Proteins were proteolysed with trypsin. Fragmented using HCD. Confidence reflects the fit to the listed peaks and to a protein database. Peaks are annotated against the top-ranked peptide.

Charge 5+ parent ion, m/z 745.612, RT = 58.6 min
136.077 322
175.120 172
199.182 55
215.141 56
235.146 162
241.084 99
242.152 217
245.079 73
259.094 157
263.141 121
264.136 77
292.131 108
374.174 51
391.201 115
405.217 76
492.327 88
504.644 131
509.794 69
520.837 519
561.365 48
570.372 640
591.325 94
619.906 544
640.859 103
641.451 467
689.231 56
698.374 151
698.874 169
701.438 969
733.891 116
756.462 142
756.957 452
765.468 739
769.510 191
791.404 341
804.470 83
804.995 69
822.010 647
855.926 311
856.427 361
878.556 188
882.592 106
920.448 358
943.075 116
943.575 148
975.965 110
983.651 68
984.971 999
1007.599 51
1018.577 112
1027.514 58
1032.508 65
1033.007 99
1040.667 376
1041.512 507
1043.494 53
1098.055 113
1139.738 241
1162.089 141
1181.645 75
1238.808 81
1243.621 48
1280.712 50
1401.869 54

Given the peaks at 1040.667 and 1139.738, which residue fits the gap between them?
Measured gap 99.071 versus residue mass 99.068: a match to valine (V).

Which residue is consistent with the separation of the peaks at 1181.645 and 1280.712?
That is a gap of 99.067, so it matches valine (V) (residue mass 99.068).

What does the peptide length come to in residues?
It has 31 residues.

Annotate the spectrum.
175.120 is y1, 641.451 is y5, 769.510 is y6, 882.592 is y7, 983.651 is y8, 492.327 is y8²⁺, 1040.667 is y9, 520.837 is y9²⁺, 1139.738 is y10, 570.372 is y10²⁺, 1238.808 is y11, 619.906 is y11²⁺, 1401.869 is y12, 701.438 is y12²⁺, 765.468 is y13²⁺, 822.010 is y14²⁺, 878.556 is y15²⁺, 943.075 is y16²⁺, 1007.599 is y17²⁺, 1018.577 is b8, 509.794 is b8²⁺, 1181.645 is b9, 591.325 is b9²⁺, 1280.712 is b10, 640.859 is b10²⁺, 698.374 is b11²⁺, 733.891 is b12²⁺, 791.404 is b13²⁺, 855.926 is b14²⁺, 920.448 is b15²⁺, 984.971 is b16²⁺, 1041.512 is b17²⁺, 1098.055 is b18²⁺, 1162.089 is b19²⁺, 1243.621 is b20²⁺, 561.365 is y10-H2O²⁺, 756.462 is y13-H2O²⁺, 756.957 is y13-NH3²⁺, 975.965 is b16-H2O²⁺, 1032.508 is b17-H2O²⁺, 1033.007 is b17-NH3²⁺, 215.141 is internal TL, 235.146 is internal YV-CO, 241.084 is internal EE-H2O, 242.152 is internal IQ, 245.079 is internal DE, 259.094 is internal EE, 263.141 is internal YV, 264.136 is internal YQ-CO, 292.131 is internal YQ, 391.201 is internal QYV, 405.217 is internal LYQ, 136.077 is immonium Y, 698.874 is b11²⁺ isotope, 856.427 is b14²⁺ isotope, 943.575 is y16²⁺ isotope

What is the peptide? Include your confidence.
KRDLYQTLYVDADEEEIIQYVVGTLQPKLKR
Chance of being right: 99%

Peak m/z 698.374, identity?
Ion b11²⁺ is the peak at m/z 698.374: the first 11 residues (KRDLYQTLYVD), charge 2+.